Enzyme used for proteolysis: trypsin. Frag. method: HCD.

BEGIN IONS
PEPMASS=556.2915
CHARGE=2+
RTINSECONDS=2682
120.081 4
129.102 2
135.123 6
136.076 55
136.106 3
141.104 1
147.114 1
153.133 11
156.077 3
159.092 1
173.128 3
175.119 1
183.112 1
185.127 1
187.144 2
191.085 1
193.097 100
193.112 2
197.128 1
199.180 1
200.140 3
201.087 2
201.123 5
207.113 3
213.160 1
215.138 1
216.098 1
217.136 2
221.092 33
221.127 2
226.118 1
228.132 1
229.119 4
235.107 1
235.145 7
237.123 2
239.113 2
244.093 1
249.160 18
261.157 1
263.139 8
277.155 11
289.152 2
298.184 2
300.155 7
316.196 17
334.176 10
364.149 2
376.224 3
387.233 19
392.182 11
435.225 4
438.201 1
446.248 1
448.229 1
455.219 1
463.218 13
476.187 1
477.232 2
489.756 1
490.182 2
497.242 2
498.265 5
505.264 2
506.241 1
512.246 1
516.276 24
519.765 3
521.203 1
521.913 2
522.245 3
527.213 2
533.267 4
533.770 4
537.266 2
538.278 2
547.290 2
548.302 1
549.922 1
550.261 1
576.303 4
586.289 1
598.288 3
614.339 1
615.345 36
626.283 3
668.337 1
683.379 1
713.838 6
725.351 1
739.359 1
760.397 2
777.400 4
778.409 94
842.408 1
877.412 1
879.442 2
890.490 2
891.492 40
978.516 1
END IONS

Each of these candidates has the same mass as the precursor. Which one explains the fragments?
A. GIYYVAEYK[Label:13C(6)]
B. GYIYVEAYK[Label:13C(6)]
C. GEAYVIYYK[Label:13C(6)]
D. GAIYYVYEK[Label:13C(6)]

Answer: B
Matches (b and y ions) = 7 for A, 12 for B, 2 for C and 1 for D.

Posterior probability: 99%
Peak identities:
193.097  a2
778.409  y6
136.076  imm Y
891.492  y7
615.345  y5
221.092  b2
516.276  y4
387.233  y3
249.160  int. YI-CO
316.196  y2
463.218  int. YVEA
277.155  int. YI
153.133  y1
392.182  int. YVE
334.176  b3
263.139  int. YV
235.145  int. YV-CO
300.155  int. VEA
135.123  y1-H2O
201.123  int. VE-CO
498.265  y4-H2O
229.119  int. VE
136.106  y1-NH3
207.113  int. AY-CO
376.224  int. IYV
364.149  int. EAY
298.184  y2-H2O
505.264  int. IYVE
201.087  int. EA
760.397  y6-H2O
497.242  b4
547.290  p-H2O++
235.107  int. AY
446.248  y7++
725.351  b6